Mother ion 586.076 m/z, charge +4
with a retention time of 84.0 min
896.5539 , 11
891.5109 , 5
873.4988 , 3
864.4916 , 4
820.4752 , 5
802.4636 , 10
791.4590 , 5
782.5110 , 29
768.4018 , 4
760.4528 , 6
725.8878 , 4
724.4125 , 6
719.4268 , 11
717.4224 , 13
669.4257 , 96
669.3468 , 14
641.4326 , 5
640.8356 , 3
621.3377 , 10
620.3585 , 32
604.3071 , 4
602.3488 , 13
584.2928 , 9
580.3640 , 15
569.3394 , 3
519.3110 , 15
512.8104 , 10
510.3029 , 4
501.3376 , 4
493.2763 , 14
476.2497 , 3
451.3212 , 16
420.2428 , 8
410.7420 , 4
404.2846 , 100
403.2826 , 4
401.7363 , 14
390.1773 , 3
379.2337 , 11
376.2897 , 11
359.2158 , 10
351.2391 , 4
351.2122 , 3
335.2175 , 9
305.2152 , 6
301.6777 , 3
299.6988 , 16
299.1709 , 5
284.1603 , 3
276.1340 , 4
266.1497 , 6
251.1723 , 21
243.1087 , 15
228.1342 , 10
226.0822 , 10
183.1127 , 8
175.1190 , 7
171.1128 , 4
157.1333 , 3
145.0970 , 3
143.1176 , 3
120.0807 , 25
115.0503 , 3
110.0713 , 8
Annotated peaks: 451.3212 (y1 +K[+304.2071]), 580.3640 (y2 +E), 717.4224 (y3 +H), 359.2158 (y3^2+), 864.4916 (y4 +F), 584.2928 (y7^2+ +GDM), 640.8356 (y8^2+ +I), 669.3468 (y9^2+ +G), 725.8878 (y10^2+ +I), 420.2428 (b1 +[+304.2071]-D), 519.3110 (b2 +V), 620.3585 (b3 +T), 719.4268 (b4 +V), 820.4752 (b5 +T), 891.5109 (b6 +A), 602.3488 (b3-H2O), 802.4636 (b5-H2O), 873.4988 (b6-H2O), 228.1342 (int GIG), 110.0713 (immonium H), 120.0807 (immonium F), 305.2152 (intact tag)
Match: [+304.2071]-DVTVTAIGIGDMFHEK[+304.2071]
Certainty: firm, 99%
Formula: C92[13C]14H171N21[15N]4O31S; Matched intensity: 33%; Bond coverage: 13 of 15; Protein: Collagen alpha-2(VI) chain (COL6A2, P12110); Location: 751-766; Residues the ladder does not order: G10-M12

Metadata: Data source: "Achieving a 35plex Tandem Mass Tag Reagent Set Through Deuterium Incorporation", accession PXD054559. Taxonomy: Homo sapiens. The proteins had been digested by trypsin. For these spectra the fragmentation method was HCD.